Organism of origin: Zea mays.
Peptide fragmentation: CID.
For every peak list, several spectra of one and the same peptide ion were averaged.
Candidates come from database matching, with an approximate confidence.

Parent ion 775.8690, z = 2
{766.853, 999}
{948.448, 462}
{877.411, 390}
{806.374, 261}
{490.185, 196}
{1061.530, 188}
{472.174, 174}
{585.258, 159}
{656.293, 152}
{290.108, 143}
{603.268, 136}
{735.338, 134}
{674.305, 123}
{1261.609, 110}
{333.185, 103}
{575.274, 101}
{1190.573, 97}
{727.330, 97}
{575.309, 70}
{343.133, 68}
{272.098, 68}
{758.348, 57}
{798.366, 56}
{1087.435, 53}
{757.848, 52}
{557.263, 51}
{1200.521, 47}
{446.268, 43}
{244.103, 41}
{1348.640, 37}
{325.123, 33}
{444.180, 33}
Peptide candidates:
1) W[Oxidation]SAELAAAC[Carbamidomethyl]EIWK (confident, 99%)
Mods: oxidation on W1 and carbamidomethylation on C9
Calculated mass: 1549.7235 Da
Bond coverage: 11 of 12
Order taken from the database: W12-K13
Ion assignments:
  333.185 y2
  446.268 y3
  575.309 y4
  735.338 y5
  806.374 y6
  877.411 y7
  948.448 y8
  1061.530 y9
  1190.573 y10
  1261.609 y11
  1348.640 y12
  290.108 b2
  490.185 b4
  603.268 b5
  674.305 b6
  272.098 b2-18
  343.133 b3-18
  472.174 b4-18
  585.258 b5-18
  656.293 b6-18
  727.330 b7-18
  798.366 b8-18
  1087.435 b10-18
  1200.521 b11-18
  575.274 a5
  766.853 p-18^2+